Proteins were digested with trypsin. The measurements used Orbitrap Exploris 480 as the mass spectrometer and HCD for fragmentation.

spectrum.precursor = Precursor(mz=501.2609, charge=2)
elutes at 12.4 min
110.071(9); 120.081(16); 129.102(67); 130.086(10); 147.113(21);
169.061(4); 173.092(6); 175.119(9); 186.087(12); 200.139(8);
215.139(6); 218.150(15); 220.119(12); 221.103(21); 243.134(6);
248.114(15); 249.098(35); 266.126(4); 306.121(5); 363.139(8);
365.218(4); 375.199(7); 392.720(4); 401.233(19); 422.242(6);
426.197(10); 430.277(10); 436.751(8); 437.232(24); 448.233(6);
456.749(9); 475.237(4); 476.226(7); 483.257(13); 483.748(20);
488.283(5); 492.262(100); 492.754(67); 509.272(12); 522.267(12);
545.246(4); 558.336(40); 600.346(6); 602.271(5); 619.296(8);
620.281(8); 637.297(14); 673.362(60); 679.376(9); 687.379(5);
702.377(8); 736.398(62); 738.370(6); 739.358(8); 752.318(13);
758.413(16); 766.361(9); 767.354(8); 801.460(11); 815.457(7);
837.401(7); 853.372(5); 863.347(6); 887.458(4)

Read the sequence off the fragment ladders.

The precursor's neutral mass is 1000.507 Da, given m/z 501.2609 and charge 2+.

y series | from C-terminus | start H2O + H+ (19.018):
y1 147.113: +128.095 = K
y2 218.150: +71.037 = A
y3 365.218: +147.068 = F
y4 422.242: +57.024 = G
y5 509.272: +87.030 = S
y7 679.376: +170.104 = tentatively A + V, or G + L/I, order unknown
y8 736.398: +57.022 = G
Delta mass, final y ion to intact peptide (MH+): 265.12 = tentatively H + Q, order unknown

Sequence with mass gaps: <265.12>G<170.104>SGFAK.

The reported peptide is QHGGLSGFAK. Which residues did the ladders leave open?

Gap 265.12 -> QH (265.117)
Gap 170.104 -> GL (170.106)
The whole peptide comes to 1000.509 Da, against 1000.507 measured.

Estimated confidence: 0.99
Annotation: 110.071: immonium H | 120.081: immonium F | 129.102: y1-H2O | 130.086: y1-NH3 | 147.113: y1 | 200.139: y2-H2O | 218.150: y2 | 248.114: b2-H2O | 249.098: b2-NH3 | 266.126: b2 | 306.121: b3-NH3 | 363.139: b4-NH3 | 365.218: y3 | 422.242: y4 | 437.232: y9 2+ | 475.237: b5-H2O | 476.226: b5-NH3 | 492.754: precursor-NH3 2+ | 509.272: y5 | 619.296: b7-H2O | 620.281: b7-NH3 | 679.376: y7 | 736.398: y8 | 766.361: b8-H2O | 767.354: b8-NH3 | 837.401: b9-H2O
Further peaks fit a co-eluting peptide: M[+15.9949]TDDFAER [z=2] - 175.119: y1 | 375.199: y3 | 522.267: y4 | 637.297: y5 | 752.318: y6 | 853.372: y7